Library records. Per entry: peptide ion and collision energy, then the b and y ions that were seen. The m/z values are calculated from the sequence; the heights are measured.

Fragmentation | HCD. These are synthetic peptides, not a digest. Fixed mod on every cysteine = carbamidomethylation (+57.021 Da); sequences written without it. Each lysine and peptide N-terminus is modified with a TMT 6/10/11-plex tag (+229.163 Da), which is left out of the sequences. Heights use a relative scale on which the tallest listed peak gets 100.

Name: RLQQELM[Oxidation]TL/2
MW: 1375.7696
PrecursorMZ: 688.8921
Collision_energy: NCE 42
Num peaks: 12
132.10 11 y1
233.15 20 y2
378.24 14 b4²⁺
380.18 1 y3
386.27 9 b1
442.76 100 b5²⁺
499.30 29 b6²⁺
572.82 4 b7²⁺
627.41 4 b3
755.47 3 b4
884.52 14 b5
997.60 5 b6

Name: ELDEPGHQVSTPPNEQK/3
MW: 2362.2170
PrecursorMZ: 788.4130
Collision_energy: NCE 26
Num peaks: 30
359.21 2 b1
376.28 5 y1
422.74 2 y5²⁺
471.27 100 y6²⁺
504.25 24 b7²⁺
504.33 5 y2
521.79 4 y7²⁺
568.28 81 b8²⁺
587.32 14 b3
617.82 69 b9²⁺
633.38 2 y3
661.33 23 b10²⁺
678.87 2 y10²⁺
711.86 31 b11²⁺
716.37 18 b4
747.42 6 y4
760.38 2 b12²⁺
824.44 8 y13²⁺
844.47 15 y5
870.44 7 b6
888.96 4 y14²⁺
930.45 1 b15²⁺
941.53 85 y6
1007.50 7 b7
1042.57 12 y7
1129.61 21 y8
1135.56 2 b8
1228.67 10 y9
1356.73 3 y10
1422.71 5 b11

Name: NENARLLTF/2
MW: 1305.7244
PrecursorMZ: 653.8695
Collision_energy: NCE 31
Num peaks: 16
166.09 22 y1
267.13 63 y2
344.21 37 b1
407.72 90 b5²⁺
464.26 30 b6²⁺
473.26 55 b2
520.81 78 b7²⁺
571.33 100 b8²⁺
587.30 57 b3
649.40 15 y5
658.34 40 b4
720.44 20 y6
814.44 8 b5
834.48 62 y7
963.53 42 y8
1040.60 8 b7

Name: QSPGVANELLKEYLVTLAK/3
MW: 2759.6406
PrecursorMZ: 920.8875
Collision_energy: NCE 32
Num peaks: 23
358.23 72 b1
376.28 77 y1
445.26 77 b2
447.31 67 y2
560.40 27 y3
661.44 88 y4
698.40 17 b5
760.51 49 y5
761.98 25 y9²⁺
798.48 52 b11²⁺
818.53 21 y10²⁺
863.00 85 b12²⁺
873.60 31 y6
875.07 23 y11²⁺
944.53 66 b13²⁺
1001.07 86 b14²⁺
1036.66 27 y7
1050.61 48 b15²⁺
1101.13 25 b16²⁺
1157.67 27 b17²⁺
1158.70 100 y17²⁺
1165.70 24 y8
1202.22 62 y18²⁺

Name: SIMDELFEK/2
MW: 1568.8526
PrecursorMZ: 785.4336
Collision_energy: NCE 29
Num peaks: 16
317.20 41 b1
376.28 75 y1
430.29 48 b2
505.32 34 y2
561.33 24 b3
652.39 35 y3
676.35 100 b4
765.47 22 y4
805.40 27 b5
894.51 46 y5
918.48 17 b6
1009.54 13 y6
1065.55 11 b7
1140.58 17 y7
1194.59 18 b8
1253.66 9 y8